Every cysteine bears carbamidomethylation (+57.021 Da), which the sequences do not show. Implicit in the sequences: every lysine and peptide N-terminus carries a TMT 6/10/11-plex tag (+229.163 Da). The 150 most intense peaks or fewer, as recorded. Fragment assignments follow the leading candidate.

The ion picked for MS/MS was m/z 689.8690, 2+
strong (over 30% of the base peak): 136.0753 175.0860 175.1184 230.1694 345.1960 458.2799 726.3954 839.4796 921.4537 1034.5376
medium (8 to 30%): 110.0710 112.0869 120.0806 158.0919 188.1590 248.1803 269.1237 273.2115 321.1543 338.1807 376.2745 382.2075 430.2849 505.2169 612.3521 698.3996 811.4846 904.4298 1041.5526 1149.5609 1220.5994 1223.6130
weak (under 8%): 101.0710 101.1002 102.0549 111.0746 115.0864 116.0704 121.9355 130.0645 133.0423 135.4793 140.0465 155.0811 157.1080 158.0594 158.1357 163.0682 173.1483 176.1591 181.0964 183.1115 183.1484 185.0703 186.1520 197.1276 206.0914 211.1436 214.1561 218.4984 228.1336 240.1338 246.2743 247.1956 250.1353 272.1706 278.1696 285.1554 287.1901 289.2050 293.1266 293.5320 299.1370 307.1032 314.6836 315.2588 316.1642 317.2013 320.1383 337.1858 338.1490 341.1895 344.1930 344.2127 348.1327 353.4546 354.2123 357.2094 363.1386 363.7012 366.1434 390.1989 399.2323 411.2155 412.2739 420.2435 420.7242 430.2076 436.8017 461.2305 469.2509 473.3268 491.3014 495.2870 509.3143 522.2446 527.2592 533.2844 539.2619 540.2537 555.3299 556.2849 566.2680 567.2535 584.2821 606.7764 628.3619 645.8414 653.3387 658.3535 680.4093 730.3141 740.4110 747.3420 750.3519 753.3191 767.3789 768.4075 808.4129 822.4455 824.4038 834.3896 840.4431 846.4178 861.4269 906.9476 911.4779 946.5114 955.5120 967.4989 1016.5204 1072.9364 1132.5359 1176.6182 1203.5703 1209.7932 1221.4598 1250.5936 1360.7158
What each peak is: 175.1184 -> y1+, 338.1807 -> y2+, 540.2537 -> y3+, 653.3387 -> y4+, 767.3789 -> y5+, 824.4038 -> y6+, 921.4537 -> y7+, 461.2305 -> y7++, 1034.5376 -> y8+, 345.1960 -> b1+, 458.2799 -> b2+, 555.3299 -> b3+, 612.3521 -> b4+, 726.3954 -> b5+, 839.4796 -> b6+, 1041.5526 -> b7+, 157.1080 -> y1-H2O+, 158.0919 -> y1-NH3+, 321.1543 -> y2-NH3+, 522.2446 -> y3-H2O+, 750.3519 -> y5-NH3+, 904.4298 -> y7-NH3+, 822.4455 -> b6-NH3+, 317.2013 -> a1+, 430.2849 -> a2+, 698.3996 -> a5+, 811.4846 -> a6+, 155.0811 -> int. PG, 183.1484 -> int. LP-CO, 211.1436 -> int. LP, 228.1336 -> int. NL, 269.1237 -> int. PGN, 285.1554 -> int. GNL, 316.1642 -> int. LW[+15.9949], 338.1490 -> int. W[+15.9949]Y-CO, 366.1434 -> int. W[+15.9949]Y, 382.2075 -> int. LPGN, 430.2076 -> int. NLW[+15.9949], 584.2821 -> int. PGNLW[+15.9949], 747.3420 -> int. PGNLW[+15.9949]Y, 112.0869 -> immonium R-NH3, 136.0753 -> immonium Y, 230.1694 -> cleaved tag
Assignment: DLPGNLW[+15.9949]YR
Conf.: strong
Formula: C61[13C]4H96N15[15N]O17 | Precursor mass error: -0.7 ppm | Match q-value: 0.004 | Neutral mass: 1377.723 Da

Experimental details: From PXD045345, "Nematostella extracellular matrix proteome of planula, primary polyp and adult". Taxonomy: Nematostella vectensis. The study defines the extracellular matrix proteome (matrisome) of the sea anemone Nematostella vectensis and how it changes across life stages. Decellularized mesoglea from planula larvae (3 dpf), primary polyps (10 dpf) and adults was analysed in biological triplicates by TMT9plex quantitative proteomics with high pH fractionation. Sample conditions: material: decellularized mesoglea (extracellular matrix). Enzymatic digestion was performed using trypsin. These spectra were measured on Q Exactive.